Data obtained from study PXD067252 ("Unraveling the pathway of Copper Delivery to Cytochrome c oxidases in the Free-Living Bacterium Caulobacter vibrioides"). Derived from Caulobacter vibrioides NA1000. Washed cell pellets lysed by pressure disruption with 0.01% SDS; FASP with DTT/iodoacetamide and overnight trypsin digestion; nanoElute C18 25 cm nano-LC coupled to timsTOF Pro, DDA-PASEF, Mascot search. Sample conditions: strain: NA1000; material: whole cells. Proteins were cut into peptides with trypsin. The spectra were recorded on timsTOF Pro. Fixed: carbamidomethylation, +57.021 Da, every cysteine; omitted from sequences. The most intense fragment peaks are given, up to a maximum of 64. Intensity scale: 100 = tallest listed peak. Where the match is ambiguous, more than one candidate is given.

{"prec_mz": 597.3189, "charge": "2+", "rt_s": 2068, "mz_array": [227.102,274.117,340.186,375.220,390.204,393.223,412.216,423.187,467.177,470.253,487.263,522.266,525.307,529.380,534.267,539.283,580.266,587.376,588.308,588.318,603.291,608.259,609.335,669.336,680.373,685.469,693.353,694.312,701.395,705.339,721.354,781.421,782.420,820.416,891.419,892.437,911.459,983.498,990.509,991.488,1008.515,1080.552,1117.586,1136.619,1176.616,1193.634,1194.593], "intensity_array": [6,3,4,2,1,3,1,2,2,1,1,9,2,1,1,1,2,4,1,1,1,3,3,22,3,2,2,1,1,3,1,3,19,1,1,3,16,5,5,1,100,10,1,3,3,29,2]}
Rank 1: GKPEIFEAFR (0.99)
Modifications: none | Molecular formula: C56H84N14O15 | Error: -0.7 ppm | Cleavages seen: 7 of 9 | Species: Caulobacter vibrioides | Precursor neutral mass: 1192.623 Da | Residues whose order the peaks leave open: A8-R10
Identified fragments: [(227.102, "PE internal"), (340.186, "PEI internal"), (390.204, "EIF internal"), (393.223, "y3"), (412.216, "b4"), (522.266, "y4"), (525.307, "b5"), (588.318, "precursor-H2O++"), (669.336, "y5"), (782.420, "y6"), (911.459, "y7"), (990.509, "y8-H2O"), (991.488, "y8-NH3"), (1008.515, "y8"), (1136.619, "y9"), (1193.634, "precursor")]